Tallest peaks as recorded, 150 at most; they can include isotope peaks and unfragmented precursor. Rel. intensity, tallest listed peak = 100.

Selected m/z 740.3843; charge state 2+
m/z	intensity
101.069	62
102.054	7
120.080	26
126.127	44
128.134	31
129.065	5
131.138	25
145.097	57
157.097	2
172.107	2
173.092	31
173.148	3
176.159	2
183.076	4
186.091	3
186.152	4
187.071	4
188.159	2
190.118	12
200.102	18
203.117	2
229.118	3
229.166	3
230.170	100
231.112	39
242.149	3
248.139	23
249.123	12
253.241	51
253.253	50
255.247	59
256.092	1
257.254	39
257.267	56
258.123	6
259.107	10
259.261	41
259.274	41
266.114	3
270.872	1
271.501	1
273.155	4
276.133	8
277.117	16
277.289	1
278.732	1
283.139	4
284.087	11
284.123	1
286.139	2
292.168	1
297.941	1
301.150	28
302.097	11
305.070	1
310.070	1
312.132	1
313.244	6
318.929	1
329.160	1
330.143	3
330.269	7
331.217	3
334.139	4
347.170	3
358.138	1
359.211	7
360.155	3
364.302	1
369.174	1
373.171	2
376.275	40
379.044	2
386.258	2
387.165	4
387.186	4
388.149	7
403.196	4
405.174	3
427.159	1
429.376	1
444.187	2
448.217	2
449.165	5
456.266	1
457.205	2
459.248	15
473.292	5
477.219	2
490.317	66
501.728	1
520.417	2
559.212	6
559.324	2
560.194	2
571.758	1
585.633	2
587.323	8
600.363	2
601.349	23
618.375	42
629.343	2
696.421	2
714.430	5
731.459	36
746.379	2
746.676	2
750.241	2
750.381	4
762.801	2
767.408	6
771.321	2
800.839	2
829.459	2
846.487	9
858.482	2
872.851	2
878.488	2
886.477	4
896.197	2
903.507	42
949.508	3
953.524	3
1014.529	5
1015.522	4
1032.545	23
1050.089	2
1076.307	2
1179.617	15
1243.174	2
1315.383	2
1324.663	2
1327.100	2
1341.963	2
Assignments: 376.275 y1; 490.317 y2; 618.375 y3; 731.459 y4; 846.487 y5; 903.507 y6; 1032.545 y7; 1179.617 y8; 173.092 b2; 301.150 b3; 448.217 b4; 473.292 y2-NH3; 600.363 y3-H2O; 601.349 y3-NH3; 714.430 y4-NH3; 829.459 y5-NH3; 886.477 y6-NH3; 283.139 b3-H2O; 284.123 b3-NH3; 145.097 a2; 273.155 a3; 284.087 int EGD-H2O; 286.139 int GDL; 302.097 int EGD; 334.139 int FEG; 347.170 int AQF; 387.165 int QFE-H2O; 405.174 int QFE; 449.165 int FEGD; 102.054 imm E; 120.080 imm F; 230.170 intact tag; 126.127 reporter; 128.134 reporter; 131.138 reporter
Potential peptides:
1. TAQFEGDLQNK(tmt) (secure, 99%)
PTMs: a TMT 6/10/11-plex tag on K11 | Theoretical neutral mass: 1478.7568 Da | Mass error: -1.9 ppm | Intensity explained: 48% | Bond coverage: 9 of 10 | Taxon: Mytilus galloprovincialis | Precursor neutral mass: 1478.754 Da

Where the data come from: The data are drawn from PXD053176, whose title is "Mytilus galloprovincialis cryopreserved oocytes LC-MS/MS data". Sample: Mytilus galloprovincialis. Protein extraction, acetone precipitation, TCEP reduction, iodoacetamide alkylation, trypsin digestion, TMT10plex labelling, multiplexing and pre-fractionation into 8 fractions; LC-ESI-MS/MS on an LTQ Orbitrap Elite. Conditions of this sample: material: oocytes; multiplexed conditions: seawater control, DMSO 1.5 M, ethylene glycol 1.5 M, each cryoprotectant with flash freezing or monitored slow freezing; fraction: 1. The proteins underwent trypsin digestion. Tandem mass spectra were obtained on LTQ Orbitrap Elite.